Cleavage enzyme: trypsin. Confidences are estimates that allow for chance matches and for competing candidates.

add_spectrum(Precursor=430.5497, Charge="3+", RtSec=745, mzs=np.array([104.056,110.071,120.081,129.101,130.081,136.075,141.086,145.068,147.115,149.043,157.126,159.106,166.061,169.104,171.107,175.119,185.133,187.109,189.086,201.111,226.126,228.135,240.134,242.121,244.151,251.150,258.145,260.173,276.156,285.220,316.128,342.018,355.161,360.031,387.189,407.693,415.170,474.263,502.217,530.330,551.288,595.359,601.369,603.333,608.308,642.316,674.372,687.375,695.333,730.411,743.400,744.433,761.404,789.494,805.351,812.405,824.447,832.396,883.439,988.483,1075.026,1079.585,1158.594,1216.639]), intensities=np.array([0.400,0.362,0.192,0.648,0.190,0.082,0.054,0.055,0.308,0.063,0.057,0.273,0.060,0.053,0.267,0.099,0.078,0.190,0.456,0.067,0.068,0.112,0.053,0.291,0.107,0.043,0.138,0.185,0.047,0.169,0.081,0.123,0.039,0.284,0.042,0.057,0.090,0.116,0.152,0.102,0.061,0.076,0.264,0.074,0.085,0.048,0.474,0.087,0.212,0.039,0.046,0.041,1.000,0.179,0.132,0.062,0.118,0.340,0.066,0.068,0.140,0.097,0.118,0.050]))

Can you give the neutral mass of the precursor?
1288.627 Da, found by subtracting 1.00728 from the m/z and multiplying the difference by 3.

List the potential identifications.
MGLGVHSGGFAEK (99%)

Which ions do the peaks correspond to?
- immonium H, 110.071
- immonium F, 120.081
- y1, 147.115
- y2-H2O, 258.145
- y2, 276.156
- y8-H2O^2, 407.693
- y5, 551.288
- y6, 608.308
- y7, 695.333
- y8, 832.396
- y10, 988.483
- y12, 1158.594

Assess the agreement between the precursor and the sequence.
Theory gives m/z 430.5484; the error is then +3.0 ppm.

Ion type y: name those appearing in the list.
y1, y2, y5, y6, y7, y8, y10 and y12.

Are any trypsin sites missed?
No missed sites.